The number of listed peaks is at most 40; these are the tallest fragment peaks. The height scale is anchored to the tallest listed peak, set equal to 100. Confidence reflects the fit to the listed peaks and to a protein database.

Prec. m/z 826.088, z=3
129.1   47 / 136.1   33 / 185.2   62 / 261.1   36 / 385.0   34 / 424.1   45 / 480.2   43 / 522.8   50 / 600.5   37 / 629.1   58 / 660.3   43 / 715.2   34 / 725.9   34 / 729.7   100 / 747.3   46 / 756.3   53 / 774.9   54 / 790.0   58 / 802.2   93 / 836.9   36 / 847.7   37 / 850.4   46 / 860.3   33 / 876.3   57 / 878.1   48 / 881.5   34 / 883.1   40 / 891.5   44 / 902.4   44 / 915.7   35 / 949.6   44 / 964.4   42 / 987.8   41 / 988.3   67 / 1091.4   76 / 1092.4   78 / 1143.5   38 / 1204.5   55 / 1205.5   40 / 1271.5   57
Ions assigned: 1091.4 [y10]; 876.3 [y8]; 1204.5 [y11]; 756.3 [b7]; 747.3 [y7]; 660.3 [y6]; 1205.5 [y11 iso1]
Peptide call: QALQLSDSLSQTISQESGVTVER
ID confidence: 90%
Also possible: none
Modifications: none | Elemental formula: C102H174N30O41 | Monoisotopic mass: 2475.2453 Da | Explained intensity: 19% | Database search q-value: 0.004 | Protein match: Uncharacterized protein (Tery_0869, Q117Q0) | Residues: 703-725 | Taxon: Trichodesmium erythraeum | Precursor neutral mass: 2475.242 Da | Stretches of unproven order: Q1-D7, S8-T12, S14-Q15, G18-R23

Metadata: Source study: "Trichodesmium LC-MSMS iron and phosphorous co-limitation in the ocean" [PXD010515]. Sample species: Trichodesmium erythraeum IMS101. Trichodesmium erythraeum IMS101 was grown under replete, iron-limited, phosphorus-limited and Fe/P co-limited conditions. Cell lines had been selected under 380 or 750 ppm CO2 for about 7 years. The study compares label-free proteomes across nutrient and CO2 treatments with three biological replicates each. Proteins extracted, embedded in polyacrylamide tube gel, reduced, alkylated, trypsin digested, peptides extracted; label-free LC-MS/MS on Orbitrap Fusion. Experimental condition: strain: IMS101. Digestion: trypsin. Instrument: Orbitrap Fusion. Low-resolution MS/MS; allow 0.5 m/z on fragment masses.